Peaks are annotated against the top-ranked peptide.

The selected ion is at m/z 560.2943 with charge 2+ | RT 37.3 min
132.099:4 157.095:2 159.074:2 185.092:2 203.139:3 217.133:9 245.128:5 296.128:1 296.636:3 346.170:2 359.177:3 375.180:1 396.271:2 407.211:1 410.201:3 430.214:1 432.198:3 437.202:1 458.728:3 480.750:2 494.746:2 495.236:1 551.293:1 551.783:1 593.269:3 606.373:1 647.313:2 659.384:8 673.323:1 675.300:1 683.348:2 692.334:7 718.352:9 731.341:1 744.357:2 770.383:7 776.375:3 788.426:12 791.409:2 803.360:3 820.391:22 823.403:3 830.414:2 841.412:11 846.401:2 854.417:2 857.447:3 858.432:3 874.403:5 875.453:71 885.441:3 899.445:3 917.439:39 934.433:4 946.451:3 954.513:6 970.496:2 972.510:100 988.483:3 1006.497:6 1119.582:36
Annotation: y1 = 132.099 | int PS = 185.092 | y2 = 203.139 | a2 = 217.133 | b2 = 245.128 | b9²⁺ = 494.746 | precursor-H2O²⁺ = 551.293 | precursor-NH3²⁺ = 551.783 | y6 = 659.384 | int PSENRV = 683.348 | b6 = 731.341 | y7 = 788.426 | b7 = 830.414 | y8-H2O = 857.447 | y8-NH3 = 858.432 | y8 = 875.453 | b8 = 917.439 | y9 = 972.510 | b9 = 988.483 | precursor = 1119.582
Assignment: FPSENRVSAL
Confidence: very strong
Also possible: -
PTMs: none
Molecular formula: C49H78N14O16
Theoretical neutral mass: 1118.5720 Da
Precursor error: +1.8 ppm
Cleavages seen: 8 of 9
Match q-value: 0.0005
Measured neutral mass: 1118.574 Da

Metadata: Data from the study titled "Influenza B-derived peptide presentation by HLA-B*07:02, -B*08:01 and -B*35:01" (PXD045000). The sample was prepared from Homo sapiens. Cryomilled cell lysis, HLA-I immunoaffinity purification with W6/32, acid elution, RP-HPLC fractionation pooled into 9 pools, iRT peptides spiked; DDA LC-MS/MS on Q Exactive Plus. Conditions of this sample: strain: C1R.B*07:02; material: B-lymphoblastoid cells; genotype: transfected with HLA-B*07:02; treatment: uninfected; extract: HLA class I peptides immunopurified with W6/32 antibody; fraction: pool 5. The peptides went into the measurement without being digested by a protease.